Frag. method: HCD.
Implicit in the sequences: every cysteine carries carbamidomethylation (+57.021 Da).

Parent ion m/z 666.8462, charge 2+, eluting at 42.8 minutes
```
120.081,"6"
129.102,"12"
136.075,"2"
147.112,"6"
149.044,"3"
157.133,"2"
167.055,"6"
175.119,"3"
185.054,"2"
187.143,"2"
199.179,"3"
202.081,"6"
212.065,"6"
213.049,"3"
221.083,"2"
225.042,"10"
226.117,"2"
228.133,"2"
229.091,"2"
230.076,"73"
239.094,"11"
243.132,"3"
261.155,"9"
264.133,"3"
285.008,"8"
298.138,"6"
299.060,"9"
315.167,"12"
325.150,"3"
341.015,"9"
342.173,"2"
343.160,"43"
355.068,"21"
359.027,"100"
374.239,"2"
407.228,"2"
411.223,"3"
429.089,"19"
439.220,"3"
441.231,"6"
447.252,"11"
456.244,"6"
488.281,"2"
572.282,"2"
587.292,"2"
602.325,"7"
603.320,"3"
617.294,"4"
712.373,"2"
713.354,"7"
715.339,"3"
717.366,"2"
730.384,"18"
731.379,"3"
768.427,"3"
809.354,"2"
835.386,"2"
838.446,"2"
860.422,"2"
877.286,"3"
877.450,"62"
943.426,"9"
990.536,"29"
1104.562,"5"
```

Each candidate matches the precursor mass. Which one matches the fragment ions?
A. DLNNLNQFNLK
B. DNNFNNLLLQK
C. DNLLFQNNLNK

C, sequence DNLLFQNNLNK.

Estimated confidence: 0.99
Assignments: 120.08: Imm-F, 129.10: y1-H2O, 147.11: y1, 202.08: a2, 212.07: b2-H2O, 213.05: b2-NH3, 228.13: internal NL, 229.09: internal NN, 230.08: b2, 261.16: y2, 315.17: a3, 325.15: b3-H2O, 343.16: b3, 374.24: y3, 439.22: b4-NH3, 456.24: b4, 488.28: y4, 602.33: y5, 603.32: b5, 713.35: b6-H2O, 730.38: y6, 731.38: b6, 860.42: y7-NH3, 877.45: y7, 990.54: y8